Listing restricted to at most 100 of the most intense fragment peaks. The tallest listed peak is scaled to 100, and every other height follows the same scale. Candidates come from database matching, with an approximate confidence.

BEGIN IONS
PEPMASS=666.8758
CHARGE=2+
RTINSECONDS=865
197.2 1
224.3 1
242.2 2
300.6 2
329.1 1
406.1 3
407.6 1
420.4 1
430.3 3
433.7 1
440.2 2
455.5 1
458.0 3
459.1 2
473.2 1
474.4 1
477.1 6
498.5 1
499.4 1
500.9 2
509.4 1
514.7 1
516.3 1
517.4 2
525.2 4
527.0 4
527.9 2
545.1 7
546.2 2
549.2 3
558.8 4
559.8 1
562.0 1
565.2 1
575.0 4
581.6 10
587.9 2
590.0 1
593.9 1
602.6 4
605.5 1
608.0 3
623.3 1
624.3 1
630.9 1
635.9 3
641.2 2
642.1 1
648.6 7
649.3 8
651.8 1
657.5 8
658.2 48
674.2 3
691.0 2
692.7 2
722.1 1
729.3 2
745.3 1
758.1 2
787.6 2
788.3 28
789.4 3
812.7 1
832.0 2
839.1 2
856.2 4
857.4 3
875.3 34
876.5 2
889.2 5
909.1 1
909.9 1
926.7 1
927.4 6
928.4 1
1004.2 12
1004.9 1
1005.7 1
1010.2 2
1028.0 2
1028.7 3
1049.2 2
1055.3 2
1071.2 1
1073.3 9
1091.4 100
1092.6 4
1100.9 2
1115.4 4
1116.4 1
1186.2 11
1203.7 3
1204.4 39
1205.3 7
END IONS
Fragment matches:
ion	m/z
y(4)	406.1
b(4)	458.0
y(5)	477.1
b(5)-H2O	527.0
b(5)-H2O M+1	527.9
b(5)	545.1
y(12) 2+	602.6
parent-H2O 2+	657.5
y(7)-NH3	674.2
y(8)	788.3
y(8) M+1	789.4
b(8)	856.2
y(9)	875.3
b(9)	927.4
b(9) M+1	928.4
y(10)	1004.2
y(11)-H2O	1073.3
y(11)	1091.4
b(11)	1115.4
b(11) M+1	1116.4
y(12)	1204.4
y(12) M+1	1205.3
Ranking: {"KISESPTLATSAK": 0.99}
Modified residues: none | Formula: C57H101N15O21 | Calculated monoisotopic mass: 1331.7296 Da | Mass error: +5.5 ppm | Intensity explained: 58% | Source protein: Aminotransferase (C8U37_10782, A0A2T5ILL0) | Position in protein: 10-22 | Species: Trichococcus patagoniensis | Precursor neutral mass: 1331.737 Da

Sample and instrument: Sampled organism(s): Trichococcus patagoniensis. Recorded for this sample: strain: DSM 18806T; material: cells; treatment: growth at 0 °C; extract: French press lysate, in-gel tryptic digest; fraction: gel slice c. enzyme=trypsin. Acquired on LTQ Orbitrap with CID. Fragments were measured at unit resolution, so match them within 0.5 m/z.